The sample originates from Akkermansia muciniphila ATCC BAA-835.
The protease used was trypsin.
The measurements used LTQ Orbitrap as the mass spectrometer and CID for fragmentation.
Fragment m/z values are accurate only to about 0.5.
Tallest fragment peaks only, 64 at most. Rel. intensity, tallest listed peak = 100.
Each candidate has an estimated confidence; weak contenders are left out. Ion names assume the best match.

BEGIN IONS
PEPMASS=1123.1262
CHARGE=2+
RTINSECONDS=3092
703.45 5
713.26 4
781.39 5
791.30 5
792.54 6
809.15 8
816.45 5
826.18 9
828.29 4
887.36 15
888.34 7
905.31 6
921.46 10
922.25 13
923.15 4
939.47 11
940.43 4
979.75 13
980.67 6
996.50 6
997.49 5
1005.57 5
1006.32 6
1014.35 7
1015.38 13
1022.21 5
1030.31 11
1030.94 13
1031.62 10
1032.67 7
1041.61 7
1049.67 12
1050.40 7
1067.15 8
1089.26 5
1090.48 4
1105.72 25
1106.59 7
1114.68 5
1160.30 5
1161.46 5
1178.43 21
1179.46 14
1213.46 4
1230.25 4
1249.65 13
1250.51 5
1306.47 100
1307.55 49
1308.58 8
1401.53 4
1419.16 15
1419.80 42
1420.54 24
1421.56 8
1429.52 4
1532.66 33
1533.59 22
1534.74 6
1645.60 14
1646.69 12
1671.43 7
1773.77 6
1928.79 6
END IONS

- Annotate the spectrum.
  y6 (703.45) | b7 (713.26) | b8-NH3 (809.15) | y7 (816.45) | b8 (826.18) | y8 (887.36) | y8 isotope (888.34) | b9-H2O (921.46) | b9-NH3 (922.25) | b9-NH3 isotope (923.15) | b9 (939.47) | b9 isotope (940.43) | y18^2 (979.75) | b10 (996.50) | y9 (1015.38) | y19^2 (1030.94) | b11-NH3 (1050.40) | y10-H2O (1160.30) | y10-NH3 (1161.46) | y10 (1178.43) | y10 isotope (1179.46) | b12-NH3 (1213.46) | y11 (1249.65) | y11 isotope (1250.51) | y12 (1306.47) | y12 isotope (1307.55) | y13 (1419.80) | b14 (1429.52) | y14 (1532.66) | y14 isotope (1533.59) | y15 (1645.60) | y15 isotope (1646.69) | y16 (1773.77) | b18 (1928.79)

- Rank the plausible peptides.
  GQTGQQLLLGAYQALEKEVAK [very likely]

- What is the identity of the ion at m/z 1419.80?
  m/z: 1419.80 | Ion: y13 | Description: the last 13 residues (LGAYQALEKEVAK), charge 1+

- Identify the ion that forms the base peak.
  Peak m/z 1306.47 -> y12: the last 12 residues (GAYQALEKEVAK), charge 1+.

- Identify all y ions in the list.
  y6, y7, y8, y9, y10, y11, y12, y13, y14, y15, y16, y18 and y19.